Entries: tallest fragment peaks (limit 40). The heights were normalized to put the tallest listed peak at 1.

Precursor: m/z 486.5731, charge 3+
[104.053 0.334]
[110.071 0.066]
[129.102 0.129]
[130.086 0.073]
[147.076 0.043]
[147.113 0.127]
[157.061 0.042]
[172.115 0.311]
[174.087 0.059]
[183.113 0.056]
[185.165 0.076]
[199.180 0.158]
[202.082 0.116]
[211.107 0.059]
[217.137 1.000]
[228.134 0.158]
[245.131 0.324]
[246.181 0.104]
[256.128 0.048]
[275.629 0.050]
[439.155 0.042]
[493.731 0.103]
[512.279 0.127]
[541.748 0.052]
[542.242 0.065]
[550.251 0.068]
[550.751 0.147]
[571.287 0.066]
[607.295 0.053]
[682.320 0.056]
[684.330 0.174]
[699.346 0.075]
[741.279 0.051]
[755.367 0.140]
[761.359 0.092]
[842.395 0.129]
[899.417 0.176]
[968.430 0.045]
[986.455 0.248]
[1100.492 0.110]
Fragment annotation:
147.113	y1 +K
246.181	y2 +V
512.279	y4 +HE
684.330	y6 +GD
755.367	y7 +A
842.395	y8 +S
899.417	y9 +G
986.455	y10 +S
493.731	y10^2+
1100.492	y11 +N
550.751	y11^2+
607.295	y12^2+ +I
245.131	b2 +ML
542.242	b11^2+
129.102	y1-H2O
130.086	y1-NH3
968.430	y10-H2O
541.748	y11-H2O^2+
217.137	a2
174.087	int. NS-CO
202.082	int. NS
228.134	int. IN
439.155	int. GDHE
104.053	imm(M)
110.071	imm(H)
Matches:
1. MLINSGSAGDHEVK - 99%
Molecular formula: C60H100N18O22S; Monoisotopic mass: 1456.6980 Da; Precursor error: -0.4 ppm; Share of listed intensity explained: 77%; Observed mass: 1456.697 Da

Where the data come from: The sample was obtained from Maribacter sp. MAR_2009_72. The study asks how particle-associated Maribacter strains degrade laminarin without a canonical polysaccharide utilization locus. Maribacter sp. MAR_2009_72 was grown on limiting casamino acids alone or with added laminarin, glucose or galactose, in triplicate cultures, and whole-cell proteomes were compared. Experimental condition: strain: MAR_2009_72 (DSM 29384); material: cells; medium: HaHa_100V with 0.3 g/L casamino acids; treatment: galactose; dose: 2 g/L; time: harvest at OD600 0.25. Digestion: trypsin. The spectra come from Q Exactive HF, and fragmentation was by HCD.